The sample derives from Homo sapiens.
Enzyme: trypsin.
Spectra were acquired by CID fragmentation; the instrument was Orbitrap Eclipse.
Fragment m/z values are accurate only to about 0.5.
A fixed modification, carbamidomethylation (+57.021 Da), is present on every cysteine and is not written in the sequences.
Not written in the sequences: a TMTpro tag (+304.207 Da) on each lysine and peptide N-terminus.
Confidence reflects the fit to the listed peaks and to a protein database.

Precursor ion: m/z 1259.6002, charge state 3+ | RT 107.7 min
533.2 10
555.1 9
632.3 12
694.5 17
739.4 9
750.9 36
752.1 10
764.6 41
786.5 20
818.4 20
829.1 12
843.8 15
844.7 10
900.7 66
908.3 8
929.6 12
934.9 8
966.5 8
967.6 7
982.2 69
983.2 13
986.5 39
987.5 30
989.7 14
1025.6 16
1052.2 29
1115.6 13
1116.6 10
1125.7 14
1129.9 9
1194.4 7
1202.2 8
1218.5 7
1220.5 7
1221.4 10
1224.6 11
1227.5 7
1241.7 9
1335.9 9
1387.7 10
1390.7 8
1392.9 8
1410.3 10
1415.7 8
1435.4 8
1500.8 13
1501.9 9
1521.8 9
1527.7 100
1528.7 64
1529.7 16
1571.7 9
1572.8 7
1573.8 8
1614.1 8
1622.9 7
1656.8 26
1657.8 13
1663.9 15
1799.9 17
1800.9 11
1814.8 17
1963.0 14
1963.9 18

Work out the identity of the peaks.
533.2 → y4
632.3 → y5
818.4 → y6
986.5 → y8
1115.6 → y9
1527.7 → y13
764.6 → y13(2+)
1656.8 → y14
829.1 → y14(2+)
1814.8 → y16
908.3 → y16(2+)
989.7 → y17(2+)
739.4 → b4
966.5 → b6
1224.6 → b8
1387.7 → b9
694.5 → b9(2+)
1500.8 → b10
750.9 → b10(2+)
1571.7 → b11
786.5 → b11(2+)
1799.9 → b13
900.7 → b13(2+)
1963.0 → b14
982.2 → b14(2+)
1025.6 → b15(2+)
1125.7 → b17(2+)
1622.9 → b26(2+)
1227.5 → y10-NH3
1052.2 → b16-H2O(2+)
987.5 → y8 M+1
1116.6 → y9 M+1
1501.9 → b10 M+1
1528.7 → y13 M+1
1572.8 → b11 M+1
1657.8 → y14 M+1
1800.9 → b13 M+1
1963.9 → b14 M+1

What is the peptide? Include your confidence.
DGYVQVEEYIADLYSAEPGEEEPAWVQTER
Certainty: almost certain, 99%
Alternative assignments: none close

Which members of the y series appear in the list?
y4, y5, y6, y8, y9, y13, y14, y16 and y17.

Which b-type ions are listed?
b4, b6, b8, b9, b10, b11, b13, b14, b15, b17 and b26.

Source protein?
Reticulocalbin-3 (RCN3, Q96D15), residues 217 to 246.

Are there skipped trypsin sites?
It has none.